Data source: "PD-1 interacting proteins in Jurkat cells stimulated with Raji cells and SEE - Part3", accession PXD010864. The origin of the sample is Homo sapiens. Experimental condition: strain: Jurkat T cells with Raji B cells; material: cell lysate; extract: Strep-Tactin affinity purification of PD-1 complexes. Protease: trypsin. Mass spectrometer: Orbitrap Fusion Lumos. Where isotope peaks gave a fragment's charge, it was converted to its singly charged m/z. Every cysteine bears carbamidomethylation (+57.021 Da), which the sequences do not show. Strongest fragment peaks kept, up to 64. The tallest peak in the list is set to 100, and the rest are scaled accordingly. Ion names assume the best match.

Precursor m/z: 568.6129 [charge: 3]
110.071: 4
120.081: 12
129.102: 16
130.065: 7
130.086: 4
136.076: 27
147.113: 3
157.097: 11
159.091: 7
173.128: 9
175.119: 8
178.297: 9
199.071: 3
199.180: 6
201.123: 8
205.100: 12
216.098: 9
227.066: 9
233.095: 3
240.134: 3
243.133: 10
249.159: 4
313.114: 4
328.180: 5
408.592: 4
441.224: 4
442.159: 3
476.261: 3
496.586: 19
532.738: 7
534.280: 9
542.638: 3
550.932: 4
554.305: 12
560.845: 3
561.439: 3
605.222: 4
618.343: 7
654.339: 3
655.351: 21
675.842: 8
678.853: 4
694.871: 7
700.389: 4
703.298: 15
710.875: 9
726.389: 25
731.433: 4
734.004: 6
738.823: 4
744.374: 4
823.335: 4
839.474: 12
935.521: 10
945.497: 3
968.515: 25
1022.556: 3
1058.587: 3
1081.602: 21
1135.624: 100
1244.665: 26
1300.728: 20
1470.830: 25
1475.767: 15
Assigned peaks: imm. H (110.071), imm. Y (136.076), y1 (175.119), b2-H2O (227.066), y5++ (328.180), y3 (441.224), b4-H2O (442.159), y4 (554.305), b5-H2O (605.222), y5 (655.351), y6 (726.389), y7 (839.474), y8 (968.515), y9 (1081.602), y10 (1244.665)
Best hit: EDSQYLELATLEHR - 99%
Mods: none
Molecular formula: C73H114N20O27
Monoisotopic mass: 1702.8162 Da
Explained intensity: 31%
Backbone bonds with an ion: 9 of 13
From protein: Mitochondrial potassium channel (CCDC51, Q96ER9)
Residues: 143-156
Organism: Homo sapiens
Neutral mass: 1702.817 Da
Residues the ladder does not order: E1-Q4, E12-H13